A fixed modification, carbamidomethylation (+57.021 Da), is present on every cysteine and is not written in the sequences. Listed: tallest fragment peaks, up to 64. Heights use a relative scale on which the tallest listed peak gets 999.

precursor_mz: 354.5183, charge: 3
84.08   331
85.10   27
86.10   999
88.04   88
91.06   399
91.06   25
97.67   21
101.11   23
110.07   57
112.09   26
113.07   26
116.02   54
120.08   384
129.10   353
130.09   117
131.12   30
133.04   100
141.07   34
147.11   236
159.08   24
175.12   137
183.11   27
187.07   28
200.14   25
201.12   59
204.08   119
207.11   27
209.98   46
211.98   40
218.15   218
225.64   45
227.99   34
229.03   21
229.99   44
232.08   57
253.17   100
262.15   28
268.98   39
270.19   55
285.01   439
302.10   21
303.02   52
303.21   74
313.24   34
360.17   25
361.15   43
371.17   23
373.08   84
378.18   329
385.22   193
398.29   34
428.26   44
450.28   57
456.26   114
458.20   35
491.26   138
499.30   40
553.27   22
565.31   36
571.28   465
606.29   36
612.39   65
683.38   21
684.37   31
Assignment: LRDADLCAK - 99%
Molecular formula: C43H76N14O15S
Bond coverage: 7 of 8
Precursor neutral mass: 1060.533 Da
Ion assignments:
84.08	imm K-NH3
86.10	imm L/I
88.04	imm D
101.11	imm K
112.09	imm R-NH3
129.10	y1-H2O
130.09	y1-NH3
133.04	imm C(cam)
147.11	y1
159.08	DA-CO internal
187.07	DA internal
200.14	y2-H2O
201.12	y2-NH3
204.08	CA-CO internal
218.15	y2
232.08	CA internal
253.17	b2-NH3
270.19	b2
302.10	DAD internal
360.17	y3-H2O
361.15	y3-NH3
378.18	y3
385.22	b3
428.26	a4
456.26	b4
458.20	RDAD internal
491.26	y4
553.27	b5-H2O
571.28	b5
606.29	y5
684.37	b6

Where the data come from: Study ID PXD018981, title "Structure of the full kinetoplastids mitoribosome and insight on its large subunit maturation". Organisms in this study: Leishmania tarentolae and Trypanosoma cruzi cruzi. The instrument used was Q Exactive.